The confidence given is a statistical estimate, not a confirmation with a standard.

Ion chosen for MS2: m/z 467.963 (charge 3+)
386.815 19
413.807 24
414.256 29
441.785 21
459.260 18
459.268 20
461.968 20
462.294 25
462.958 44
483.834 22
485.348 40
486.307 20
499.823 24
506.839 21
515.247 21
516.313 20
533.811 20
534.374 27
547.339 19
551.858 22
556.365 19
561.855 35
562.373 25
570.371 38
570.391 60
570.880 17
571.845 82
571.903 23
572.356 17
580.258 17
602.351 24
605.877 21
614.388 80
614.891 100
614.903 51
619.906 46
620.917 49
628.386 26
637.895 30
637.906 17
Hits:
* YVARLSARPKIK (high, 90%)
Elemental formula: C64H112N20O15
Theoretical neutral mass: 1400.8616 Da
Cleavages seen: 5 of 11
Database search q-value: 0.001
Observed mass: 1400.867 Da
Residues whose order the peaks leave open: A3-R8, P9-K10
Labelled peaks: b8^2 (459.268) | y4 (485.348) | y10-NH3^2 (561.855) | y10^2 (570.371) | b10^2 (571.845) | y11^2 (619.906) | b11^2 (628.386)

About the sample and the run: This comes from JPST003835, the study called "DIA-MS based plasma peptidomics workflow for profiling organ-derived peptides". Organism(s): Mus musculus. Conditions of this sample: material: liver; extract: endogenous peptide extract. Peptides analyzed as is, no protease digest. Recorded on timsTOF HT.